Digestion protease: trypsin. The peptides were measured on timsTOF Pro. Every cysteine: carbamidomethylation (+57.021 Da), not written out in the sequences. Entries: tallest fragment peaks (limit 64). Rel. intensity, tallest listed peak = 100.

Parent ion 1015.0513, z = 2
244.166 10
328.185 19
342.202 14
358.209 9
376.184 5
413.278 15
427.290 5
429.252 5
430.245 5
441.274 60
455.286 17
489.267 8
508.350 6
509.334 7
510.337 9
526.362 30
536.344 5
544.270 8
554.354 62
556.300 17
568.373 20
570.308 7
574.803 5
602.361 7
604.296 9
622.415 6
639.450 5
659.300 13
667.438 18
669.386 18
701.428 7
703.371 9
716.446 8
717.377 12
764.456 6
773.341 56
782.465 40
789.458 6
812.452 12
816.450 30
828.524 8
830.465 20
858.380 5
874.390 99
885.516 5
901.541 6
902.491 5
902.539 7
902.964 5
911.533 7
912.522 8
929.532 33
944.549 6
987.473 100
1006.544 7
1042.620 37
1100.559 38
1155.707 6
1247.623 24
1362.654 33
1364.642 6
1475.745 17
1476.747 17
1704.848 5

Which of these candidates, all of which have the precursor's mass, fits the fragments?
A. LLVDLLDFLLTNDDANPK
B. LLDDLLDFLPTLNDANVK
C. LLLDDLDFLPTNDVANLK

Answer: A, LLVDLLDFLLTNDDANPK.

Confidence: almost certain
Peak assignments: y2 244.166 | y3 358.209 | y4 429.252 | y5 544.270 | y6 659.300 | y7 773.341 | y8 874.390 | y9 987.473 | y10 1100.559 | y11 1247.623 | y12 1362.654 | y13 1475.745 | b4 441.274 | b5 554.354 | b6 667.438 | b7 782.465 | b8 929.532 | b9 1042.620 | b10 1155.707 | b5-H2O 536.344 | b7-H2O 764.456 | b8-H2O 911.533 | a4 413.278 | a5 526.362 | a8 901.541 | precursor-NH3++ 1006.544 | LVD internal 328.185 | DLL internal 342.202 | LDF internal 376.184 | LLDF internal 489.267 | y13 13C 1476.747